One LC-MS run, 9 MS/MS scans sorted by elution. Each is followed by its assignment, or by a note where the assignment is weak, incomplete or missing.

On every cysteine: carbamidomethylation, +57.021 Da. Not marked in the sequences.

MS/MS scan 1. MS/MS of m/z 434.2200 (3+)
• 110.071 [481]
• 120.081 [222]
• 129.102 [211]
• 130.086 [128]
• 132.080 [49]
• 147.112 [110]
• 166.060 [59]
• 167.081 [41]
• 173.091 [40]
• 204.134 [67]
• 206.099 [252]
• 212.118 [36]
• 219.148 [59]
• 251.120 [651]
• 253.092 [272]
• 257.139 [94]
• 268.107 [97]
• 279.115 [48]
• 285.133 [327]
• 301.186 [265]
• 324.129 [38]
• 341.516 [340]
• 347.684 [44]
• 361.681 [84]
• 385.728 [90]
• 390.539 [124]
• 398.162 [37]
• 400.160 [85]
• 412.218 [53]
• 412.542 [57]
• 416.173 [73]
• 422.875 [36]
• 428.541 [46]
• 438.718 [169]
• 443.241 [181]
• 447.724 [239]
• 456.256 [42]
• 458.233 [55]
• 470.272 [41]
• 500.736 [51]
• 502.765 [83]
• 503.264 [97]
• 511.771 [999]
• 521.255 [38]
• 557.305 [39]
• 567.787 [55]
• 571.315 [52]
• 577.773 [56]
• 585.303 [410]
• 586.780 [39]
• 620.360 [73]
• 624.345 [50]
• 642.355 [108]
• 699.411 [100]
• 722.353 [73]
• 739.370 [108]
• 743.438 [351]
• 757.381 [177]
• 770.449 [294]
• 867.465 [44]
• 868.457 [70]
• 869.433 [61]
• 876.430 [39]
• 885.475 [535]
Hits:
* MFHDALREPGK	secure, 99%
Marked peaks:
110.071  imm. H
120.081  imm. F
129.102  y1-H2O
130.086  y1-NH3
147.112  y1
204.134  y2
251.120  a2
253.092  HD internal
257.139  FH-CO internal
279.115  b2
285.133  FH internal
301.186  y3
324.129  HDA internal
341.516  y9 3+
385.728  y7 2+
390.539  y10 3+
398.162  b3-H2O
400.160  FHD internal
412.218  y4-H2O
416.173  b3
428.541  prec-NH3 3+
443.241  y8 2+
456.256  DALR internal
470.272  ALRE internal
500.736  b8 2+
502.765  y9-H2O 2+
503.264  y9-H2O 2+ isotope
511.771  y9 2+
577.773  b10 2+
585.303  y10 2+
699.411  y6
770.449  y7
867.465  y8-H2O
868.457  y8-NH3
885.475  y8

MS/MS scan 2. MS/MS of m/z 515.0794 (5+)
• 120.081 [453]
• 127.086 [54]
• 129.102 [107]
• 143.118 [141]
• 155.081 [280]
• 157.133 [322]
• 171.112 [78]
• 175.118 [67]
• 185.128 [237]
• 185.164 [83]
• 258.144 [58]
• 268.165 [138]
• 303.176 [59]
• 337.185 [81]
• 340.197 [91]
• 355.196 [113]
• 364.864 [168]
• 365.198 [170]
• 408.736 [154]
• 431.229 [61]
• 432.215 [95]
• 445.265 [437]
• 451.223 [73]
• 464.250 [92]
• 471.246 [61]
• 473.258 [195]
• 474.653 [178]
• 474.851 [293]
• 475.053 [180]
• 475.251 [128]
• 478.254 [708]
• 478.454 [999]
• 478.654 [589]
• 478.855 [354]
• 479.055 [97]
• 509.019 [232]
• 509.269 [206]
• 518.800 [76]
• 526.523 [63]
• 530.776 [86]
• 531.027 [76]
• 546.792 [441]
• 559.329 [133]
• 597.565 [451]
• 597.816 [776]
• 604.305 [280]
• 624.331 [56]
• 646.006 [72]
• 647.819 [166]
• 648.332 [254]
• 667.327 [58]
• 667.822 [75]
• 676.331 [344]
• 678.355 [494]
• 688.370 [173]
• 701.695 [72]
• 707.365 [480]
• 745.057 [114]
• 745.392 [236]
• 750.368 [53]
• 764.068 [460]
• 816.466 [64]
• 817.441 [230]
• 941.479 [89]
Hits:
* LAPGLSPARPLFGSDFEKEKQQR	secure, 99%
Marked peaks:
120.081  imm. F
157.133  a2
175.118  y1
185.128  b2
258.144  GLS internal
268.165  PGL internal
303.176  y2
355.196  PGLS internal
364.864  y8 3+
365.198  y8 3+ isotope
408.736  y6 2+
432.215  y10 3+
451.223  y11 3+
464.250  y7-H2O 2+
473.258  y7 2+
478.254  y21 5+
478.454  y21 5+ isotope
478.654  y21 5+ 2nd isotope
478.855  y21 5+ 3rd isotope
546.792  y8 2+
559.329  y4
604.305  y9 2+
646.006  y16 3+
647.819  y10 2+
667.327  y11-H2O 2+
667.822  y11-NH3 2+
676.331  y11 2+
678.355  y17 3+
688.370  y5
707.365  y18 3+
745.057  y19 3+
745.392  y19 3+ isotope
764.068  y20 3+
816.466  y6

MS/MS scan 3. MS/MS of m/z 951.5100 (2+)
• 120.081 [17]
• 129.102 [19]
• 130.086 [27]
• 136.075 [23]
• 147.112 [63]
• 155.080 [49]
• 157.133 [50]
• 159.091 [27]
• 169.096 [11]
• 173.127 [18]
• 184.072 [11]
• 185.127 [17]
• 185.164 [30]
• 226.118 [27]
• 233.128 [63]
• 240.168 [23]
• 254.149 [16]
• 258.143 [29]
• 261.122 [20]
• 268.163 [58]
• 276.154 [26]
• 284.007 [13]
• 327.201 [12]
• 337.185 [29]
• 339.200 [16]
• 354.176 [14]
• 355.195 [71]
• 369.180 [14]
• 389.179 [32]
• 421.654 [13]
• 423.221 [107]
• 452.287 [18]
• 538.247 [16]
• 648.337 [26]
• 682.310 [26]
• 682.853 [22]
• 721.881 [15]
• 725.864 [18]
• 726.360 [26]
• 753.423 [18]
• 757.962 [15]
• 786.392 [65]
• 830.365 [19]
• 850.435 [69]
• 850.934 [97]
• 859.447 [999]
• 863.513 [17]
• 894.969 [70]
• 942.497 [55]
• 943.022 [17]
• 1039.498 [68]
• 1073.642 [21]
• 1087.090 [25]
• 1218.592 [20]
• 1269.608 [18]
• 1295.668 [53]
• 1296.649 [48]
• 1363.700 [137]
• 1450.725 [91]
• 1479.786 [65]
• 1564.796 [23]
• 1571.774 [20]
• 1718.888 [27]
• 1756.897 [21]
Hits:
* LAPGLSPARPLFGSDFEK	secure, 99%
Marked peaks:
120.081  imm. F
129.102  y1-H2O
130.086  y1-NH3
147.112  y1
155.080  PG internal
157.133  a2
169.096  AP internal
185.127  b2
226.118  APG internal
258.143  y2-H2O
268.163  PGL internal
276.154  y2
339.200  b4
355.195  PGLS internal
423.221  y3
452.287  b5
538.247  y4
725.864  y13 2+
726.360  y13 2+ isotope
850.435  y16-H2O 2+
850.934  y16-NH3 2+
859.447  y16 2+
863.513  b9
894.969  y17 2+
942.497  prec-H2O 2+
1039.498  y9
1073.642  b11
1363.700  y12
1450.725  y13
1479.786  b15

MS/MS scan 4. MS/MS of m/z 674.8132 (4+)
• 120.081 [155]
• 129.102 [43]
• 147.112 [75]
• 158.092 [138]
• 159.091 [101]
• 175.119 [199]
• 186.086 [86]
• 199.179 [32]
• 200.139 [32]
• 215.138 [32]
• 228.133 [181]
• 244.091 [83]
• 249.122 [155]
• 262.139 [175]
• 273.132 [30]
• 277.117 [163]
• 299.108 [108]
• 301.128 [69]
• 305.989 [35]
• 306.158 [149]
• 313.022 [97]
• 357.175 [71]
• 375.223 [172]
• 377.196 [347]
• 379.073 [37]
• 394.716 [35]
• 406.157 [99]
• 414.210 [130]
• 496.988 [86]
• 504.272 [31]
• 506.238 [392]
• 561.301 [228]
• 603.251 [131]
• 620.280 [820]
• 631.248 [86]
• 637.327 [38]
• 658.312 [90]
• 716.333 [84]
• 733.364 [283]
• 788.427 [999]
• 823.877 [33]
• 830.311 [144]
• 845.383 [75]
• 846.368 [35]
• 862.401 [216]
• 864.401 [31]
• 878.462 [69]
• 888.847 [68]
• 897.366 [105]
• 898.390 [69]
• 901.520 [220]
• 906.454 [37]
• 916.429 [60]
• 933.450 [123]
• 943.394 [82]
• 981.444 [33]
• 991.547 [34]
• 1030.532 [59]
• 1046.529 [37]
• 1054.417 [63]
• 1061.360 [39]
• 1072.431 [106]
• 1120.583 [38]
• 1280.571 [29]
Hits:
* DFEKEKQQRN[Deamidated]ADCLAELNEAMR	uncertain, 45%
* DFEKEKQQ[Deamidated]RNADCLAELNEAMR	outside chance, 20%
* DFEKEKQ[Deamidated]QRNADCLAELNEAMR	outside chance, 20%
Same sequence; the site is what is uncertain.
Marked peaks (top candidate):
120.081  imm. F
158.092  y1-NH3
175.119  y1
200.139  LN-CO internal
228.133  LN internal
244.091  NE internal
249.122  FE-CO internal
277.117  FE internal
306.158  y2
357.175  ELN internal
377.196  y3
506.238  y4
603.251  y5-NH3
620.280  y5
716.333  y6-NH3
733.364  y6
845.383  y7-NH3
862.401  y7
933.450  y8
1046.529  y9

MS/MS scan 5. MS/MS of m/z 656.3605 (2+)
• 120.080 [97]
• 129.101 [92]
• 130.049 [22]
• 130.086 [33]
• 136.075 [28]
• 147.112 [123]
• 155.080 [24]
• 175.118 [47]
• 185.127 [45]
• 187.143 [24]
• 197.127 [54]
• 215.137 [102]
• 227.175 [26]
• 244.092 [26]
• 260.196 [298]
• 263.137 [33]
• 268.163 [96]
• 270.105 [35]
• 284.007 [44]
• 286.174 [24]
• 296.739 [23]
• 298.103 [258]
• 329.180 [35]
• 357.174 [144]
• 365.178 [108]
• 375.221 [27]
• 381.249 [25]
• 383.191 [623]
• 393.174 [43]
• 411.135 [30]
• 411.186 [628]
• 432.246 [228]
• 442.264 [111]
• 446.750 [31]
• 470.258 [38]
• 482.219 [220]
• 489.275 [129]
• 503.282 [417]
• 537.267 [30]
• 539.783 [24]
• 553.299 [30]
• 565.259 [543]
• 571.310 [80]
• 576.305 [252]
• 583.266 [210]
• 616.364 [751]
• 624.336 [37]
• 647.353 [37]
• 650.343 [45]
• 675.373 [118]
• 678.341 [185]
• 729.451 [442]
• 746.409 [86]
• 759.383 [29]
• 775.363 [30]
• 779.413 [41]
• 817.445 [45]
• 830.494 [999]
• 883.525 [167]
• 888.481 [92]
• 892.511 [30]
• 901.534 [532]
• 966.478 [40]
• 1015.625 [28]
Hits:
* [Gln->pyro-Glu]-QGEIATILAGDIK	secure, 99%
Marked peaks:
129.101  y1-H2O
130.086  y1-NH3
147.112  y1
185.127  IA internal
187.143  TI-CO internal
197.127  TI-H2O internal
215.137  TI internal
227.175  IL internal
244.092  AGD internal
260.196  y2
268.163  IAT-H2O internal
270.105  a3
286.174  IAT internal
298.103  b3
357.174  LAGD internal
375.221  y3
383.191  a4
393.174  b4-H2O
411.186  b4
432.246  y4
442.264  y9-H2O 2+
482.219  b5
503.282  y5
565.259  b6-H2O
583.266  b6
616.364  y6
647.353  prec-H2O 2+
678.341  b7-H2O
729.451  y7
830.494  y8
883.525  y9-H2O
901.534  y9

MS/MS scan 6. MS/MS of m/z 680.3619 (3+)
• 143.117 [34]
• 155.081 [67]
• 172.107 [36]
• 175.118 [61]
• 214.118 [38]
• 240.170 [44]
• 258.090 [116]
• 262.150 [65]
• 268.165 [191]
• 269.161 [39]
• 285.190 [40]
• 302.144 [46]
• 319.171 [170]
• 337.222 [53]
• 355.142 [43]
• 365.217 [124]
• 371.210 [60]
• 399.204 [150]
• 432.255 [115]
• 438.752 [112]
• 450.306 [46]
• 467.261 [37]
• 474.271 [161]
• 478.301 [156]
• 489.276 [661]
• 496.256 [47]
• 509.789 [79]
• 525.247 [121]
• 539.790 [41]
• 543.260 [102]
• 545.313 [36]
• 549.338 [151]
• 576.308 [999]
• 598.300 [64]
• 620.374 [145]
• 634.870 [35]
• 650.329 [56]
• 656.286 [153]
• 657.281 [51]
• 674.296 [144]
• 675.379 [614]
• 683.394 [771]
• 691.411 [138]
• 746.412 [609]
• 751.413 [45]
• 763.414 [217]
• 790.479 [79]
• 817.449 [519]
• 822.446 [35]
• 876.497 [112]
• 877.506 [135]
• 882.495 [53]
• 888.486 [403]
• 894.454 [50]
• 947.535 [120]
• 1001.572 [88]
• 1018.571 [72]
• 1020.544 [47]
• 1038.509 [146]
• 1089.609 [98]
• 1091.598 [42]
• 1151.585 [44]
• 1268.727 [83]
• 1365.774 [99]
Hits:
* GSMPGLMPPGLLAAAVSGLGSR	secure, 99%
Marked peaks:
155.081  PG internal
175.118  y1
214.118  AAA internal
258.090  b3-H2O
262.150  y2
268.165  PGL internal
302.144  y3-NH3
319.171  y3
355.142  b4-H2O
365.217  PPGL internal
399.204  MPGL internal
432.255  y4
478.301  PPGLL internal
489.276  y5
496.256  PGLMP internal
525.247  b6-H2O
543.260  b6
549.338  PPGLLA internal
576.308  y6
634.870  y14 2+
656.286  b7-H2O
674.296  b7
675.379  y7
683.394  y15 2+
746.412  y8
817.449  y9
882.495  y19 2+
888.486  y10
1001.572  y11
1038.509  b11
1151.585  b12
1268.727  y14
1365.774  y15

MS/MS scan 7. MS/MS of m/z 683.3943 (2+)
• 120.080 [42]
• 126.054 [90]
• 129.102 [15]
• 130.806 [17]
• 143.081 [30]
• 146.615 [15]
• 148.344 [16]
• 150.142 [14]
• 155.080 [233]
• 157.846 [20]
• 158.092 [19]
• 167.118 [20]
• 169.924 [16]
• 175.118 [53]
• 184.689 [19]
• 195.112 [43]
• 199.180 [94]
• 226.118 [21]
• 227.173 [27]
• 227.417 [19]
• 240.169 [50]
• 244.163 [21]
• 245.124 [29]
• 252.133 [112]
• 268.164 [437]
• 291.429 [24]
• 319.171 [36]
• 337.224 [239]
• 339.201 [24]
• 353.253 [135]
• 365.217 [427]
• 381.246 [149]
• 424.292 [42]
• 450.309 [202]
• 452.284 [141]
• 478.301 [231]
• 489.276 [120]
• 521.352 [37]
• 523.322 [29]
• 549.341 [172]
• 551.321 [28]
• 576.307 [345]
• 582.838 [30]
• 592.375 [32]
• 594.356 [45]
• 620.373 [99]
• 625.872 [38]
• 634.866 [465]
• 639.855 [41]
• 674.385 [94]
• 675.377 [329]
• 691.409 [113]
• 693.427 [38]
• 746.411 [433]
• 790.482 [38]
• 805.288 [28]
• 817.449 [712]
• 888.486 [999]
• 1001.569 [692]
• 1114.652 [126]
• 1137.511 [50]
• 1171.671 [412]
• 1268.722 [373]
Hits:
* PPGLLAAAVSGLGSR	secure, 99%
Marked peaks:
143.081  AA internal
155.080  PG internal
158.092  y1-NH3
167.118  a2
175.118  y1
195.112  b2
199.180  LL-CO internal
227.173  LL internal
245.124  y2-NH3
252.133  b3
268.164  PGL internal
319.171  y3
337.224  a4
365.217  b4
381.246  PGLL internal
450.309  a5
452.284  PGLLA internal
478.301  b5
489.276  y5
523.322  PGLLAA internal
549.341  b6
576.307  y6
592.375  a7
620.373  b7
634.866  y14 2+
674.385  prec-H2O 2+
675.377  y7
691.409  b8
746.411  y8
790.482  b9
817.449  y9
888.486  y10
1001.569  y11
1114.652  y12
1171.671  y13
1268.722  y14

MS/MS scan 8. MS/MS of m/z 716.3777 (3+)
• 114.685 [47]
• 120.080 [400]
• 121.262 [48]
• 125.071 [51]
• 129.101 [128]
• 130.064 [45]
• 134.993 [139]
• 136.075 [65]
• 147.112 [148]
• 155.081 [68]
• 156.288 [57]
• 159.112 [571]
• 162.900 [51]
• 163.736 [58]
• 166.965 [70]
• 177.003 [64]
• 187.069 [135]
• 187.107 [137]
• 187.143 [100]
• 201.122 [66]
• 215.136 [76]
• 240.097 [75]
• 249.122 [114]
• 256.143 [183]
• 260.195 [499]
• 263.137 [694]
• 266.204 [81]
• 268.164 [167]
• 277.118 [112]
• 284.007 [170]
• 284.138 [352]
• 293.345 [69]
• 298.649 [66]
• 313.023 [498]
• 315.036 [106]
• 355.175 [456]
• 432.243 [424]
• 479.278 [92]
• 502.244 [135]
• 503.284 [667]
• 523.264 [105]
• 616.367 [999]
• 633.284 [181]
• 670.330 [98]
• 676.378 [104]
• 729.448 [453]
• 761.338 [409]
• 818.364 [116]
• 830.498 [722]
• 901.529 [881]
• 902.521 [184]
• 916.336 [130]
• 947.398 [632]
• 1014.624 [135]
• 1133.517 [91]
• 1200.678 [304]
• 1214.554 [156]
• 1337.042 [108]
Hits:
* SVPWAFMQGEIATILAGDIK	secure, 99%
Marked peaks:
120.080  imm. F
129.101  y1-H2O
147.112  y1
159.112  a2
187.069  GE internal
187.107  b2
187.143  TI-CO internal
215.136  TI internal
256.143  PW-CO internal
260.195  y2
284.138  PW internal
355.175  PWA internal
432.243  y4
502.244  PWAF internal
503.284  y5
523.264  b5-H2O
616.367  y6
633.284  PWAFM internal
670.330  b6-H2O
729.448  y7
761.338  PWAFMQ internal
830.498  y8
901.529  y9
1014.624  y10
1133.517  b10
1200.678  y12

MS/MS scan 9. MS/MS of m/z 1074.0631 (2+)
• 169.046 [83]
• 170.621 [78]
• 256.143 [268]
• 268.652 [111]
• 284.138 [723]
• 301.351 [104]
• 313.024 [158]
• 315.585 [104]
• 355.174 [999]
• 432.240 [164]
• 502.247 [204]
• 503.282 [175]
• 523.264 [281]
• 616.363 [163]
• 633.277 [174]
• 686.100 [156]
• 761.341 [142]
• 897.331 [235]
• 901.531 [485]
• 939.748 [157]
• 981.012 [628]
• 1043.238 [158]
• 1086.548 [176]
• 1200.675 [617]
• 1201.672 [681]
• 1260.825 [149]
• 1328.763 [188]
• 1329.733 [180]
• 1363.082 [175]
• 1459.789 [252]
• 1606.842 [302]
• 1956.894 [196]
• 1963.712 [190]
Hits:
* SVPWAFMQGEIATILAGDIK	probable, 90%
Marked peaks:
355.174  PWA internal
432.240  y4
503.282  y5
523.264  b5-H2O
616.363  y6
761.341  PWAFMQ internal
901.531  y9
981.012  y18 2+
1200.675  y12
1201.672  y12 isotope
1328.763  y13
1459.789  y14
1606.842  y15

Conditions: The sample was prepared from Homo sapiens. Frag. method: HCD.